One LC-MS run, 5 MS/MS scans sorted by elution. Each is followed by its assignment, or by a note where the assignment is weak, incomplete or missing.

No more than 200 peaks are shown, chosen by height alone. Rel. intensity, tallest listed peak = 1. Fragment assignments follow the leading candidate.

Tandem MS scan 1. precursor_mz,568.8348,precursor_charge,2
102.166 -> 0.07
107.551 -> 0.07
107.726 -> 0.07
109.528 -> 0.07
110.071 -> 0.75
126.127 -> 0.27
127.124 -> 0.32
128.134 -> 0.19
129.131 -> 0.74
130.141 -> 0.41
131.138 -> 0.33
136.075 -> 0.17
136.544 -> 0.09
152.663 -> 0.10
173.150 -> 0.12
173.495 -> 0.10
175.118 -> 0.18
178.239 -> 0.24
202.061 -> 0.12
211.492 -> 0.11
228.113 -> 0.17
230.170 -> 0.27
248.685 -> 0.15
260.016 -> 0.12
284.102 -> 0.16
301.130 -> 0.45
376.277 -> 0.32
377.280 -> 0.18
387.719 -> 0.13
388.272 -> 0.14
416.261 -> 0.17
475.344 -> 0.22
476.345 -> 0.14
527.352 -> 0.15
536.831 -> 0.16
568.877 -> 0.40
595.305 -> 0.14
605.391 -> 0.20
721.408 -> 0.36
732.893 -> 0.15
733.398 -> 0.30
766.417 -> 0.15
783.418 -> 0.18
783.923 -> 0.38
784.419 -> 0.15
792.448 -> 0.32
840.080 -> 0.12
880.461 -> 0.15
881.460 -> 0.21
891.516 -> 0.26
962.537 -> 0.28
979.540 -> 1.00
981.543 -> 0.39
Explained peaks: [(175.12, "y1 +R"), (416.26, "y4 +AVA"), (721.41, "b4"), (792.45, "b5 +A"), (891.52, "b6 +V"), (962.54, "b7 +A"), (387.72, "b5-H2O 2+"), (136.08, "immonium Y"), (230.17, "intact tag"), (126.13, "reporter ion"), (127.12, "reporter ion"), (128.13, "reporter ion"), (129.13, "reporter ion"), (130.14, "reporter ion"), (131.14, "reporter ion")]
Best match: K[+229.1629]YAEAVAR (long shot, 35%); none of these (likely, 65%)

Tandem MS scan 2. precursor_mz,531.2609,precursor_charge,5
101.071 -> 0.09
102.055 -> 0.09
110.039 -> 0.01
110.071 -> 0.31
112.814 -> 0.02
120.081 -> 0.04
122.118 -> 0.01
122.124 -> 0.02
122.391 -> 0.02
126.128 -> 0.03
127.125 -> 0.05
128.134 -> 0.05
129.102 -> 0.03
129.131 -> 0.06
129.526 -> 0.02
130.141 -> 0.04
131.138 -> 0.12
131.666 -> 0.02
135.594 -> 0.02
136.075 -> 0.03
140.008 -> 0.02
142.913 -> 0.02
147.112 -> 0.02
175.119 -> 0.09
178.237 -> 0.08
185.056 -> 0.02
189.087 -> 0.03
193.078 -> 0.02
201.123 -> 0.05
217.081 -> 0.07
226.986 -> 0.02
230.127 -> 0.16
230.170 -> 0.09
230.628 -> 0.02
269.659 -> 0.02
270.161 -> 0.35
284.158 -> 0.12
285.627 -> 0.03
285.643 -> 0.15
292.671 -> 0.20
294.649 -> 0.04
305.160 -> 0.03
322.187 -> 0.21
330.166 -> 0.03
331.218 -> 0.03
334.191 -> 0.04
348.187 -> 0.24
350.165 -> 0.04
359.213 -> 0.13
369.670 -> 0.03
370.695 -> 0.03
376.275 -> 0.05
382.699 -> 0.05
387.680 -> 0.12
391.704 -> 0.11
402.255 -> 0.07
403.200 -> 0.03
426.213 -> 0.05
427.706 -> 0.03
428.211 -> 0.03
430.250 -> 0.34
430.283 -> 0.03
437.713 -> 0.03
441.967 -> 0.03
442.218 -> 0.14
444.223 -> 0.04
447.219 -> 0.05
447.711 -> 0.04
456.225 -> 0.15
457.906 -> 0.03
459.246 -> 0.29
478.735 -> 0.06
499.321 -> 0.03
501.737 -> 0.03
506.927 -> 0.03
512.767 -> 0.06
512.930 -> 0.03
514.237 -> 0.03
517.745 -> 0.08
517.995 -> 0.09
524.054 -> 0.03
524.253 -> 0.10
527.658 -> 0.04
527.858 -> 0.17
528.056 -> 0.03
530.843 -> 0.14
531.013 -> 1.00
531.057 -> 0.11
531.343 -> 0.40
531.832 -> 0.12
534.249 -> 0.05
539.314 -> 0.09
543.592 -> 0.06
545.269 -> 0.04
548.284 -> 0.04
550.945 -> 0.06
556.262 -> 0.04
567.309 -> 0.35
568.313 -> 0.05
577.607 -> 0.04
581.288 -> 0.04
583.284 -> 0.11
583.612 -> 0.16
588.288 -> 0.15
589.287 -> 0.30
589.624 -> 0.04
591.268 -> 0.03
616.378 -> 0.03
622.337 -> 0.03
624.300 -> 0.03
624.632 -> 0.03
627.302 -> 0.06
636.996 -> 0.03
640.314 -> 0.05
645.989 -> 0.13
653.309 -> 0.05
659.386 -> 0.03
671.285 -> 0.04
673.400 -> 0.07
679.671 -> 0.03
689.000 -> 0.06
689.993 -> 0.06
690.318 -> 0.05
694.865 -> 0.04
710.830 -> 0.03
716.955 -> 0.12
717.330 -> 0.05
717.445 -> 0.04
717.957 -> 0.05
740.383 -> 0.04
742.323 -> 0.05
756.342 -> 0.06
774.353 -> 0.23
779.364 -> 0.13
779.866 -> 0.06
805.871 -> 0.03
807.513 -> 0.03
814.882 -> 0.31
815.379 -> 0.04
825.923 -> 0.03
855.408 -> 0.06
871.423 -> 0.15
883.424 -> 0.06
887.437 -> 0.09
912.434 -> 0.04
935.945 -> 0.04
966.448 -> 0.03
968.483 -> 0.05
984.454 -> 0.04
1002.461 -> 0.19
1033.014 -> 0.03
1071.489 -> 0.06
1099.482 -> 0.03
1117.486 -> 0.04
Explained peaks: [(175.12, "y1 +R"), (322.19, "y2 +F"), (459.25, "y3 +H"), (230.13, "y3 2+"), (588.29, "y4 +E"), (294.65, "y4 2+"), (717.33, "y5 +E"), (774.35, "y6 +G"), (387.68, "y6 2+"), (887.44, "y7 +L"), (444.22, "y7 2+"), (1002.46, "y8 +D"), (501.74, "y8 2+"), (1117.49, "y9 +N[+0.9840]"), (710.83, "y11 2+ +RF"), (779.36, "y12 2+ +H"), (814.88, "y13 2+ +A"), (543.59, "y13 3+"), (871.42, "y14 2+ +I"), (581.29, "y14 3+"), (935.95, "y15 2+ +E"), (624.30, "y15 3+"), (653.31, "y16 3+ +S"), (359.21, "b1 +[+229.1629]-E"), (430.25, "b2 +A"), (567.31, "b3 +H"), (284.16, "b3 2+"), (348.19, "b4 2+ +Q"), (391.70, "b5 2+ +S"), (456.23, "b6 2+ +E"), (512.77, "b7 2+ +I"), (548.28, "b8 2+ +A"), (694.87, "b10 2+ +HR"), (550.95, "b12 3+ +FN[+0.9840]"), (883.42, "b13 2+ +D"), (589.29, "b13 3+"), (968.48, "b15 2+ +LG"), (645.99, "b15 3+"), (689.00, "b16 3+ +E"), (305.16, "y2-NH3"), (442.22, "y3-NH3"), (285.64, "y4-H2O 2+"), (350.17, "y5-H2O 2+"), (756.34, "y6-H2O"), (984.45, "y8-H2O"), (1099.48, "y9-H2O"), (805.87, "y13-H2O 2+"), (382.70, "b5-H2O 2+"), (447.22, "b6-H2O 2+"), (447.71, "b6-NH3 2+"), (331.22, "a1"), (402.26, "a2"), (539.31, "a3"), (527.66, "precursor-H2O 5+"), (527.86, "precursor-NH3 5+"), (189.09, "internal SE-CO"), (217.08, "internal SE"), (330.17, "internal SEI"), (556.26, "internal HRFN[+0.9840]"), (101.07, "immonium Q"), (102.06, "immonium E"), (110.07, "immonium H"), (120.08, "immonium F"), (230.17, "intact tag"), (126.13, "reporter ion"), (127.13, "reporter ion"), (128.13, "reporter ion"), (129.13, "reporter ion"), (130.14, "reporter ion"), (131.14, "reporter ion"), (230.63, "y3 2+ iso1"), (528.06, "precursor-NH3 5+ iso1"), (568.31, "b3 iso1"), (589.62, "b13 3+ iso1"), (624.63, "y15 3+ iso1"), (779.87, "y12 2+ iso1"), (815.38, "y13 2+ iso1")]
Best match: [+229.1629]-EAHQSEIAHRFN[+0.9840]DLGEEHFR (near certain, 98%)
Chemical formula: C112[13C]4H171N34[15N]O37; Monoisotopic mass: 2651.2680 Da; Intensity explained: 59%; Bond coverage: 19 of 19; Taxon: Felis catus; Order not fixed by the main ion series: none

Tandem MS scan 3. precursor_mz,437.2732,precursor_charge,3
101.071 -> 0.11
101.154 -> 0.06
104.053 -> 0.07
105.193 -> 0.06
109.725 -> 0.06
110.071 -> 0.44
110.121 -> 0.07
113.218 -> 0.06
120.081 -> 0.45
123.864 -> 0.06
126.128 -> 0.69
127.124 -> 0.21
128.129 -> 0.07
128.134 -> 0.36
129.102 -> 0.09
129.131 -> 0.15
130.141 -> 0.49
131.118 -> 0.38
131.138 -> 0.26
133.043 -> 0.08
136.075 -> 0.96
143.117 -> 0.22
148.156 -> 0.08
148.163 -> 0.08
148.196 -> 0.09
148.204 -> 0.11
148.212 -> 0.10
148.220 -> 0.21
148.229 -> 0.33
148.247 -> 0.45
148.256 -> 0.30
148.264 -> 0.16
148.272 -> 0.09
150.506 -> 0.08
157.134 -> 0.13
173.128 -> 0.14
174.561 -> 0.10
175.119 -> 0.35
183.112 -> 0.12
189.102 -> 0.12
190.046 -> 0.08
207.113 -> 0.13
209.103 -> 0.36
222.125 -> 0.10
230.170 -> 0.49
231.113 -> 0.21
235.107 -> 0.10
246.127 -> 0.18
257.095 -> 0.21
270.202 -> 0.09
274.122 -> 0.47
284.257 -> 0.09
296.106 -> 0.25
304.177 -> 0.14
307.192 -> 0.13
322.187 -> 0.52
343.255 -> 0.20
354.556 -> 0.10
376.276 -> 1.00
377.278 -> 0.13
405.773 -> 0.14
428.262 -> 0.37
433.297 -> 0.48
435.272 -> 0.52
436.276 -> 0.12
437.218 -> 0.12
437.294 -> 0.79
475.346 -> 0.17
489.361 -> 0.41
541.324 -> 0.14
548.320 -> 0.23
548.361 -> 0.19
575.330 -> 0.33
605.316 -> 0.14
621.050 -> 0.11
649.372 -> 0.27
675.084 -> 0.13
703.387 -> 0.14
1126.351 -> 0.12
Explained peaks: [(376.28, "y1 +K[+229.1629]"), (433.30, "y2 +G"), (548.32, "y3 +D"), (649.37, "y4 +T"), (209.10, "b2 +HA"), (322.19, "b3 +I"), (435.27, "b4 +I"), (548.36, "b5 +L"), (304.18, "b3-H2O"), (110.07, "immonium H"), (230.17, "intact tag"), (126.13, "reporter ion"), (127.12, "reporter ion"), (128.13, "reporter ion"), (128.13, "reporter ion"), (129.13, "reporter ion"), (130.14, "reporter ion"), (131.14, "reporter ion"), (377.28, "y1 iso1"), (436.28, "b4 iso1")]
Best match: HAIILLTDGK[+229.1629] (near certain, 99%)
Chemical formula: C57[13C]4H105N14[15N]O16; Monoisotopic mass: 1308.7968 Da; Intensity explained: 39%; Bond coverage: 8 of 9; Taxon: Felis catus; Order not fixed by the main ion series: H1-A2

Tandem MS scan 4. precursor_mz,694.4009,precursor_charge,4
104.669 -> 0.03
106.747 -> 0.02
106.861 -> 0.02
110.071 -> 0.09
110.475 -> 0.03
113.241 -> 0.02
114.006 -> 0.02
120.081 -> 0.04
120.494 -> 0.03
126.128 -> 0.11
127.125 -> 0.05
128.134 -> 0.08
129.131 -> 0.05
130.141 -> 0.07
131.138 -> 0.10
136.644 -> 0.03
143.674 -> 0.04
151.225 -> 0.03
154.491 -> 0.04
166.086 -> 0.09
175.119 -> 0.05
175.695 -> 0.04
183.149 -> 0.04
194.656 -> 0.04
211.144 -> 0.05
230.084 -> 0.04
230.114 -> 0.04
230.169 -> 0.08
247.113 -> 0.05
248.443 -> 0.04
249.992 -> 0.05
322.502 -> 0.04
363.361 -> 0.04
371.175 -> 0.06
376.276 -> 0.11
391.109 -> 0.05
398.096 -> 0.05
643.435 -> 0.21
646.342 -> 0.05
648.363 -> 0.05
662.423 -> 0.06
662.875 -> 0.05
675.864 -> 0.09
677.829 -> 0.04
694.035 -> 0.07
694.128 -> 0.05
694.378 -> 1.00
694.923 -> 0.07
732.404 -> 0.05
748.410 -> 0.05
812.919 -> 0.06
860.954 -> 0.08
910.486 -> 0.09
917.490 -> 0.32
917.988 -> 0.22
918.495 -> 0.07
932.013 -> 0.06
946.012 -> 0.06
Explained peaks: [(376.28, "y1 +K[+229.1629]"), (643.44, "y4 +PGL"), (646.34, "b9 2+"), (860.95, "b13 2+"), (910.49, "b14 2+ +V"), (946.01, "b15 2+ +A"), (230.17, "intact tag"), (126.13, "reporter ion"), (127.13, "reporter ion"), (128.13, "reporter ion"), (129.13, "reporter ion"), (130.14, "reporter ion"), (131.14, "reporter ion")]
Best match: YREALEK[+229.1629]GDVTTQVALQPGLK[+229.1629] (very likely, 90%)
Chemical formula: C118[13C]8H210N30[15N]2O37; Monoisotopic mass: 2773.5744 Da; Intensity explained: 24%; Bond coverage: 6 of 20; Taxon: Felis catus; Order not fixed by the main ion series: Y1-D9, V10-Q13, L16-Q17, P18-L20

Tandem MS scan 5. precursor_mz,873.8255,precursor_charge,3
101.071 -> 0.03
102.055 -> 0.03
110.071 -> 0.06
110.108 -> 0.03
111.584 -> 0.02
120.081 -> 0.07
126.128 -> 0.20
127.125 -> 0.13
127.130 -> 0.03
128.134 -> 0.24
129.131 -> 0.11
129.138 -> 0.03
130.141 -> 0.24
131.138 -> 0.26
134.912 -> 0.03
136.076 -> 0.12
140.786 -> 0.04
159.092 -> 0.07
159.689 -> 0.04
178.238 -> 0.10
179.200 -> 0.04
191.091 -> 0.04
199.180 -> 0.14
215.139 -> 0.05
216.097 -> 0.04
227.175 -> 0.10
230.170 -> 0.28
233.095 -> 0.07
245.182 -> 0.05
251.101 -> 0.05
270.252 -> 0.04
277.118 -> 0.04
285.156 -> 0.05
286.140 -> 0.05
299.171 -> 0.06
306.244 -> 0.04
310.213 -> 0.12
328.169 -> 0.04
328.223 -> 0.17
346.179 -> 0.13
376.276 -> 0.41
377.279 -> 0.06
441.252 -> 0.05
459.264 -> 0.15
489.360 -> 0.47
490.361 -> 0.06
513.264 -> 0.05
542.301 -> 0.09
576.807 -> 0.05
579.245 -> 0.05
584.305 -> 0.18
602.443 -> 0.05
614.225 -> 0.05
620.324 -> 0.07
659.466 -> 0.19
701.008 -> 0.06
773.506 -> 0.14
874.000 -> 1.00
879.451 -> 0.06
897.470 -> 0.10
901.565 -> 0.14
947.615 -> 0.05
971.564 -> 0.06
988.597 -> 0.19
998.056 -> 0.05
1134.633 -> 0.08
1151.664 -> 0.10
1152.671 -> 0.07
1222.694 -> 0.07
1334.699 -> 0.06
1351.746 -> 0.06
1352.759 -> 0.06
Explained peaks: [(376.28, "y1 +K[+229.1629]"), (489.36, "y2 +L"), (245.18, "y2 2+"), (602.44, "y3 +I"), (659.47, "y4 +G"), (773.51, "y5 +N"), (901.57, "y7 +GA"), (988.60, "y8 +S"), (1151.66, "y9 +Y"), (1222.69, "y10 +A"), (1351.75, "y11 +E"), (227.18, "b2 +II"), (328.22, "b3 +T"), (459.26, "b4 +M"), (971.56, "y8-NH3"), (1134.63, "y9-NH3"), (310.21, "b3-H2O"), (441.25, "b4-H2O"), (199.18, "a2"), (215.14, "internal IT"), (216.10, "internal SGA"), (233.10, "internal TM"), (251.10, "internal YS"), (285.16, "internal NGI"), (286.14, "internal PTS"), (299.17, "internal INA"), (328.17, "internal ITM-H2O"), (346.18, "internal ITM"), (513.26, "internal PTSIN"), (584.31, "internal PTSINA"), (102.06, "immonium E"), (136.08, "immonium Y"), (230.17, "intact tag"), (126.13, "reporter ion"), (127.13, "reporter ion"), (127.13, "reporter ion"), (128.13, "reporter ion"), (129.13, "reporter ion"), (129.14, "reporter ion"), (130.14, "reporter ion"), (131.14, "reporter ion"), (377.28, "y1 iso1"), (490.36, "y2 iso1"), (1152.67, "y9 iso1"), (1352.76, "y11 iso1")]
Best match: IITMLPTSINAIEAYSGANGILK[+229.1629] (near certain, 99%)
Chemical formula: C115[13C]4H200N27[15N]O35S; Monoisotopic mass: 2618.4556 Da; Intensity explained: 69%; Bond coverage: 13 of 22; Taxon: Felis catus; Order not fixed by the main ion series: L5-I12, G17-A18

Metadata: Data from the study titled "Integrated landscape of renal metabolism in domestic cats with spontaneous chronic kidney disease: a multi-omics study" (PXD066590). The sample under study is from Felis catus. Sample details: material: kidney medulla. Enzyme: trypsin. Instrument used: Orbitrap Fusion Lumos.